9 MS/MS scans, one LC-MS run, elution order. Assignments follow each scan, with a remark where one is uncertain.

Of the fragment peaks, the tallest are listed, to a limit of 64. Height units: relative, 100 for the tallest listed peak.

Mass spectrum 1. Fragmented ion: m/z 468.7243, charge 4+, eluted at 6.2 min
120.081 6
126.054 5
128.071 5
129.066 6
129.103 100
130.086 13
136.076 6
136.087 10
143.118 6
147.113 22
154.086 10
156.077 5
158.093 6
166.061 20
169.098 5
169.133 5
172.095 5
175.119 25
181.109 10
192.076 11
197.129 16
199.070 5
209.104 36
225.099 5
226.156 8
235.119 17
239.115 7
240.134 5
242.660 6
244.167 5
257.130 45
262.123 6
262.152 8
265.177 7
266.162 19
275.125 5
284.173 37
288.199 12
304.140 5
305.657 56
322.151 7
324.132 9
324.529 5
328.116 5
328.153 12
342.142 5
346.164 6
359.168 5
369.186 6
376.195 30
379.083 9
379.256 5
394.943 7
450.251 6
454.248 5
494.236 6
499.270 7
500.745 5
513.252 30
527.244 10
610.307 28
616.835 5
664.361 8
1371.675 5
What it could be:
1) AHHKFSETHADPHNSR isolated at M+1 (99%)
Peak labels: 175.119 y1, 262.152 y2, 376.195 y3, 513.252 y4, 257.130 y4++, 610.307 y5, 305.657 y5++, 209.104 b2, 346.164 b3, 158.093 y1-NH3, 328.153 b3-H2O, 181.109 a2, 324.132 internal-HAD, 120.081 imm F

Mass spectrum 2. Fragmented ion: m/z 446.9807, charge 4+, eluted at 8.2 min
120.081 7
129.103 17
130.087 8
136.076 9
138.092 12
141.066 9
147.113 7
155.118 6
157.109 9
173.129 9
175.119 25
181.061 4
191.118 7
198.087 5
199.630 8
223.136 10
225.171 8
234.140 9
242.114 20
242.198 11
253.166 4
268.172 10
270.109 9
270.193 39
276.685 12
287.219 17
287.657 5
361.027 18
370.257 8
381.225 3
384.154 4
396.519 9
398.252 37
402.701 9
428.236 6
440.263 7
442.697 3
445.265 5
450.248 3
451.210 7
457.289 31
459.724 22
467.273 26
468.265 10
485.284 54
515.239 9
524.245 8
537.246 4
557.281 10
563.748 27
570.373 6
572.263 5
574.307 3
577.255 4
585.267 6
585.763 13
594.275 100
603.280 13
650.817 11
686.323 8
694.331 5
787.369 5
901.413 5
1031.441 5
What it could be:
1) RLQSIGT[Dehydrated]ENTEENRR (55%)
2) RLQSIGTE[Dehydrated]NTEENRR (30%)
Too few site-determining ions to place the modification firmly.
Peak labels, assuming the first: 175.119 y1, 445.265 y3, 223.136 y3++, 574.307 y4, 287.657 y4++, 402.701 y6++, 459.724 y7++, 524.245 y8++, 594.275 y10++, 396.519 y10+++, 650.817 y11++, 694.331 y12++, 270.193 b2, 398.252 b3, 199.630 b3++, 485.284 b4, 157.109 y1-H2O, 428.236 y3-NH3, 557.281 y4-NH3, 686.323 y5-NH3, 787.369 y6-NH3, 901.413 y7-NH3, 451.210 y7-NH3++, 515.239 y8-H2O++, 585.267 y10-H2O++, 585.763 y10-NH3++, 253.166 b2-NH3, 381.225 b3-NH3, 191.118 b3-NH3++, 467.273 b4-H2O, 234.140 b4-H2O++, 242.198 a2, 370.257 a3, 457.289 a4, 141.066 internal-GT[Dehydrated], 270.109 internal-GT[Dehydrated]E, 384.154 internal-GT[Dehydrated]EN

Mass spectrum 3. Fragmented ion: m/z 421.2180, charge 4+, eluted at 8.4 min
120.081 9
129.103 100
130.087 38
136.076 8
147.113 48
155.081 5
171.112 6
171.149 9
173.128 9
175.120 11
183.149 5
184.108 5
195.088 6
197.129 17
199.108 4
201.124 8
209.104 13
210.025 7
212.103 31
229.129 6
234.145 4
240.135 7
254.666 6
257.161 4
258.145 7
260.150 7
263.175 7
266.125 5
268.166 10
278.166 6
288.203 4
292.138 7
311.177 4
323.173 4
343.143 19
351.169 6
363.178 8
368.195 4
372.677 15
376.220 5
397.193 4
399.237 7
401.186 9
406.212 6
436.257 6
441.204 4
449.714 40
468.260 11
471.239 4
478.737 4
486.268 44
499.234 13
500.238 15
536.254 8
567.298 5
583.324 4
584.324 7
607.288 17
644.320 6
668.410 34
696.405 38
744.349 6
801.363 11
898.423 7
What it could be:
1) LKPNMVTPGHAC[Carbamidomethyl]TQK (99%)
Peak labels: 147.113 y1, 376.220 y3, 536.254 y4, 607.288 y5, 744.349 y6, 372.677 y6++, 801.363 y7, 401.186 y7++, 898.423 y8, 449.714 y8++, 500.238 y9++, 584.324 b5, 129.103 y1-H2O, 130.087 y1-NH3, 257.161 y2-H2O, 258.145 y2-NH3, 441.204 y8-NH3++, 436.257 b4-NH3, 567.298 b5-NH3, 266.125 internal-GHA, 343.143 internal-PNM, 363.178 internal-PGHA, 471.239 internal-KPNM

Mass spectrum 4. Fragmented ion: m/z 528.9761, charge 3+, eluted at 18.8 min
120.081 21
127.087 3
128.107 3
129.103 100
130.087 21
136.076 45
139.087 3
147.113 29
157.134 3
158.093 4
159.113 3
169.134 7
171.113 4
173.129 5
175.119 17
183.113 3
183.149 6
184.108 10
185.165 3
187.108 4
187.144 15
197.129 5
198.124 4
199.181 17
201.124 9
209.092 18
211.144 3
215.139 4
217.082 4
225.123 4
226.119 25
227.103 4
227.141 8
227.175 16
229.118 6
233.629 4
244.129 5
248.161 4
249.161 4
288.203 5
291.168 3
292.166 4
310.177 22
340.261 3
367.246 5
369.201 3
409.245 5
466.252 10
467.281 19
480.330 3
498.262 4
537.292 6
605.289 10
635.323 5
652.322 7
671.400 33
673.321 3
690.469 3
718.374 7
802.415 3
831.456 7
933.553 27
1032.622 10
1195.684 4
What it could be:
1) DKPLRLPLQDVYK (90%)
Peak labels: 147.113 y1, 310.177 y2, 409.245 y3, 671.400 y11++, 244.129 b2, 129.103 y1-H2O, 130.087 y1-NH3, 292.166 y2-H2O, 226.119 b2-H2O, 227.103 b2-NH3, 367.246 internal-PLR, 480.330 internal-PLRL, 690.469 internal-PLRLPL, 136.076 imm Y

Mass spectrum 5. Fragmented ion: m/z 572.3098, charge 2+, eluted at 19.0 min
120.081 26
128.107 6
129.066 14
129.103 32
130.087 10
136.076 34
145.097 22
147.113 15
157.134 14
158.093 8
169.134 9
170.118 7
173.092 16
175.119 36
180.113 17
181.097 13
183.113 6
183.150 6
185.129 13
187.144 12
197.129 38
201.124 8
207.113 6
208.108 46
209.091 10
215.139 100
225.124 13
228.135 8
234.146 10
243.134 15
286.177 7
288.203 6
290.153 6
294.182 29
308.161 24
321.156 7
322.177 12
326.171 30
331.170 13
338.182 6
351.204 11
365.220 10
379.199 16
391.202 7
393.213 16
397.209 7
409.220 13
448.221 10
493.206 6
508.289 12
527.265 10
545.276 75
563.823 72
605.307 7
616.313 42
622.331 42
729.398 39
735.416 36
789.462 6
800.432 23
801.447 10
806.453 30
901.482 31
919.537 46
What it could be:
1) EITALAPS[Dehydrated]TMK (75%)
2) EITALAPST[Dehydrated]MK (10%)
Too few site-determining ions to place the modification firmly.
Peak labels, assuming the first: 147.113 y1, 379.199 y3, 448.221 y4, 545.276 y5, 616.313 y6, 729.398 y7, 800.432 y8, 901.482 y9, 243.134 b2, 129.103 y1-H2O, 130.087 y1-NH3, 527.265 y5-H2O, 225.124 b2-H2O, 326.171 b3-H2O, 397.209 b4-H2O, 215.139 a2, 286.177 internal-ITA, 351.204 internal-LAPS[Dehydrated]

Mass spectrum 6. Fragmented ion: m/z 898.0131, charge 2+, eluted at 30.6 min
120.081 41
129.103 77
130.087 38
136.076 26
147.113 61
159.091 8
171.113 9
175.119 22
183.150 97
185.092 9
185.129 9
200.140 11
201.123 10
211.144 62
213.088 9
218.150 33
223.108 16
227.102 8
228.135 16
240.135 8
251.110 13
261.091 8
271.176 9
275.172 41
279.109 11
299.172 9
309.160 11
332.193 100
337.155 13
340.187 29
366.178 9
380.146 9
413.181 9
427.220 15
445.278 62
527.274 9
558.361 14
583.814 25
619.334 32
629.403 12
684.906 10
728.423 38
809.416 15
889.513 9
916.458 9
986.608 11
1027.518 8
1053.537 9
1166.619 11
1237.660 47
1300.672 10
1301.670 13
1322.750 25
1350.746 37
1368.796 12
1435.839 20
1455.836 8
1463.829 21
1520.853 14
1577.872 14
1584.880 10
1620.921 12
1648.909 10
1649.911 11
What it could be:
1) [Delta:H(2)C(2)]-ALESPERPFLAILGGAK (70%)
Peak labels: 147.113 y1, 218.150 y2, 275.172 y3, 332.193 y4, 445.278 y5, 558.361 y6, 629.403 y7, 986.608 y10, 1368.796 y13, 684.906 y13++, 1455.836 y14, 728.423 y14++, 1584.880 y15, 211.144 b2, 340.187 b3, 427.220 b4, 809.416 b7, 1053.537 b9, 527.274 b9++, 1166.619 b10, 583.814 b10++, 1237.660 b11, 619.334 b11++, 1350.746 b12, 1463.829 b13, 1520.853 b14, 1577.872 b15, 1648.909 b16, 129.103 y1-H2O, 130.087 y1-NH3, 200.140 y2-H2O, 201.123 y2-NH3, 183.150 a2, 1322.750 a12, 1435.839 a13, 1620.921 a16, 171.113 internal-LG, 185.092 internal-SP, 185.129 internal-LA, 227.102 internal-PE, 228.135 internal-LGG, 299.172 internal-LGGA, 120.081 imm F, 1649.911 b16 iso1

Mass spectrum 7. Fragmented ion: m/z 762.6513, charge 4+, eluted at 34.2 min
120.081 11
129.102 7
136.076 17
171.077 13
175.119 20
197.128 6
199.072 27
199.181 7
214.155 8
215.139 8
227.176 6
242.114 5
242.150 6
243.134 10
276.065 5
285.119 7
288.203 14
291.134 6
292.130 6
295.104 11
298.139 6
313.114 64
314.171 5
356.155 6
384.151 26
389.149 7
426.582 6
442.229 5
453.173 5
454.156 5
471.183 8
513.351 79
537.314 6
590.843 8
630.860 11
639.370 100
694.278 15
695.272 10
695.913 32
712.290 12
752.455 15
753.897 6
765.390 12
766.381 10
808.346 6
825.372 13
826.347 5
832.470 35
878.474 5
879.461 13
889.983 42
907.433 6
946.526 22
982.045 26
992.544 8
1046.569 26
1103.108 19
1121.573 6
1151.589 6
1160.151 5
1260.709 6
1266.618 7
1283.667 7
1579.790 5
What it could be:
1) [Delta:H(2)C(2)]-DGNASGTTLLEALDC[Carbamidomethyl]ILPPTRPTDKPLR (85%)
Peak labels: 175.119 y1, 288.203 y2, 513.351 y4, 590.843 y10++, 639.370 y11++, 426.582 y11+++, 695.913 y12++, 752.455 y13++, 832.470 y14++, 889.983 y15++, 946.526 y16++, 982.045 y17++, 1046.569 y18++, 1103.108 y19++, 1260.709 y22++, 199.072 b2, 313.114 b3, 384.151 b4, 471.183 b5, 630.860 y11-NH3++, 295.104 b3-H2O, 453.173 b5-H2O, 454.156 b5-NH3, 712.290 b8-H2O, 825.372 b9-H2O, 171.077 a2, 285.119 a3, 356.155 a4, 197.128 internal-TL-H2O, 199.181 internal-LL-CO, 215.139 internal-TL, 227.176 internal-LL, 243.134 internal-LE, 276.065 internal-DC[Carbamidomethyl], 314.171 internal-LEA, 389.149 internal-LDC[Carbamidomethyl], 442.229 internal-PTDK

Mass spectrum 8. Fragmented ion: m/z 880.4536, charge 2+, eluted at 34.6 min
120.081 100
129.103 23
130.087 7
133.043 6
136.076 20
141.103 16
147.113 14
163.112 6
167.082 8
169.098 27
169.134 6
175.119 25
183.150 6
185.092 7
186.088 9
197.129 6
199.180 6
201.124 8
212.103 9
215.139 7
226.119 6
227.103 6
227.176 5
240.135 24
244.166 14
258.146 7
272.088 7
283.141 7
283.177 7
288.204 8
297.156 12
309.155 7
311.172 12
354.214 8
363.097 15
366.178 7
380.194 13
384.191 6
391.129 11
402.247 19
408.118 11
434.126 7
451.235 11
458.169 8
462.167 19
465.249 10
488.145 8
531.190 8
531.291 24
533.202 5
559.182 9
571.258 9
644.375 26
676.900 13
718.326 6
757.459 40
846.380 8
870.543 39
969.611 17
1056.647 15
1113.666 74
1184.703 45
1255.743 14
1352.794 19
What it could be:
1) AC[Trioxidation]ANPAAGSVILLENLR (85%)
Peak labels: 175.119 y1, 288.204 y2, 402.247 y3, 531.291 y4, 644.375 y5, 757.459 y6, 870.543 y7, 969.611 y8, 1056.647 y9, 1113.666 y10, 1184.703 y11, 1255.743 y12, 1352.794 y13, 676.900 y13++, 408.118 b4, 488.145 b5-NH3, 559.182 b6-NH3, 141.103 internal-PA-CO, 169.098 internal-PA, 186.088 internal-AN, 199.180 internal-IL-CO, 212.103 internal-NP, 227.176 internal-IL, 240.135 internal-PAA, 283.141 internal-ANP, 297.156 internal-PAAG, 384.191 internal-PAAGS

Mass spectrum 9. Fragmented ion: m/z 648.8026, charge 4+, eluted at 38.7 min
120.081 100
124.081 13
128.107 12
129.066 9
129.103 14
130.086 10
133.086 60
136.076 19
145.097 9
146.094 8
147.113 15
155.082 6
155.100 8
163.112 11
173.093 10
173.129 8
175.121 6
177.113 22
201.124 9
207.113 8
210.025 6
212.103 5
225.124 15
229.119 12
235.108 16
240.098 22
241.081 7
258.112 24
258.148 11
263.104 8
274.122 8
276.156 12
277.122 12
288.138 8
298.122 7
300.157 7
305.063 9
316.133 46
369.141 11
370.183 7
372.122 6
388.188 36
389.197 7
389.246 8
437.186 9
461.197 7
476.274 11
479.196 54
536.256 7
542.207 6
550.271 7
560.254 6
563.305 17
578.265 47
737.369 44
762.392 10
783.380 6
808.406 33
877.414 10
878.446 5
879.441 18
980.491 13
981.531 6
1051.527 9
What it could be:
1) [Acetyl]-LC[Carbamidomethyl]YVALDFEQEMATAASSSSLEK (90%)
Peak labels: 147.113 y1, 276.156 y2, 476.274 y4, 563.305 y5, 737.369 y7, 808.406 y8, 879.441 y9, 980.491 y10, 1051.527 y11, 316.133 b2, 479.196 b3, 578.265 b4, 762.392 b6, 877.414 b7, 129.103 y1-H2O, 130.086 y1-NH3, 258.148 y2-H2O, 298.122 b2-H2O, 560.254 b4-H2O, 128.107 a1, 288.138 a2, 550.271 a4, 145.097 internal-AT-CO, 155.082 internal-AT-H2O, 173.093 internal-AT, 173.129 internal-SL-CO, 201.124 internal-SL, 229.119 internal-LD, 235.108 internal-DF-CO, 263.104 internal-DF, 300.157 internal-ALD, 120.081 imm F, 136.076 imm Y

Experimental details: Sample from Homo sapiens. Sample details: strain: Panc-1; material: pancreatic ductal adenocarcinoma cells; treatment: pull-down with bait Flag-PAI-1; extract: anti-Flag immunoprecipitate. Peptides were produced with trypsin as the protease. Setup: Q Exactive Plus, HCD.